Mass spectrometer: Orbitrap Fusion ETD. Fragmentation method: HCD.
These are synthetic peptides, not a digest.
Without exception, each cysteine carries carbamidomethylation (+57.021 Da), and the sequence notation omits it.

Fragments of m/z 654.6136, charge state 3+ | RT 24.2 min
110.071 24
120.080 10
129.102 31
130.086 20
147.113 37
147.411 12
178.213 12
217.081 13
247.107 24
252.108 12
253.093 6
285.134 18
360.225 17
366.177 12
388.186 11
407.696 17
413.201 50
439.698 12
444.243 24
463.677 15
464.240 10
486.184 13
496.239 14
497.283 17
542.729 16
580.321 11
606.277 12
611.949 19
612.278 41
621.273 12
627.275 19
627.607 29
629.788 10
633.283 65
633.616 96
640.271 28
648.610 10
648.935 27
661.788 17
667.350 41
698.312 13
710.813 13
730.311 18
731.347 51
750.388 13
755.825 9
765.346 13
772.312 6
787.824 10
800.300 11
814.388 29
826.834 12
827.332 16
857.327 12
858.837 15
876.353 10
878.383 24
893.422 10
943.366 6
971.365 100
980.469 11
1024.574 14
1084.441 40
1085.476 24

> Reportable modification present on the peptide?
Yes. Modification entry: cyclisation to pyroglutamate on the N-terminus, oxidation on M10 and oxidation on M12.

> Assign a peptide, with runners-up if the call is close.
(-17.03)-QYLDHCGNLM(+15.99)SM(+15.99)HNVK
ID confidence: 99%

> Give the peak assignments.
110.071 -> immonium H, 129.102 -> y1-H2O, 130.086 -> y1-NH3, 147.113 -> y1, 247.107 -> a2, 252.108 -> int. HN, 253.093 -> int. DH, 360.225 -> y3, 366.177 -> y6++, 388.186 -> b3, 407.696 -> y7-CH4SO++, 439.698 -> y7++, 464.240 -> y8-CH4SO++, 486.184 -> b8++, 496.239 -> y8++, 497.283 -> y4, 542.729 -> b9++, 580.321 -> y5-CH4SO, 612.278 -> a5, 629.788 -> y11-CH4SO++, 633.283 -> p-CH4SO+++, 633.616 -> p-CH4SO+++ iso1, 640.271 -> b5, 648.610 -> p-H2O+++, 648.935 -> p-NH3+++, 661.788 -> y11++, 667.350 -> y6-CH4SO, 698.312 -> y12-CH4SO++, 730.311 -> y12++, 731.347 -> y6, 755.825 -> y13-CH4SO++, 772.312 -> a6, 787.824 -> y13++, 800.300 -> b6, 814.388 -> y7-CH4SO, 857.327 -> b7, 858.837 -> b14++, 878.383 -> y7, 943.366 -> a8, 971.365 -> b8, 1084.441 -> b9

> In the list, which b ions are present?
b3, b5, b6, b7, b8, b9 and b14.

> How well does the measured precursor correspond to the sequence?
The deviation from the calculated m/z of 654.6149 is -2.0 ppm.

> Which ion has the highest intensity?
The identity of the m/z 971.365 peak is b8: the first 8 residues (QYLDHCGN), charge 1+.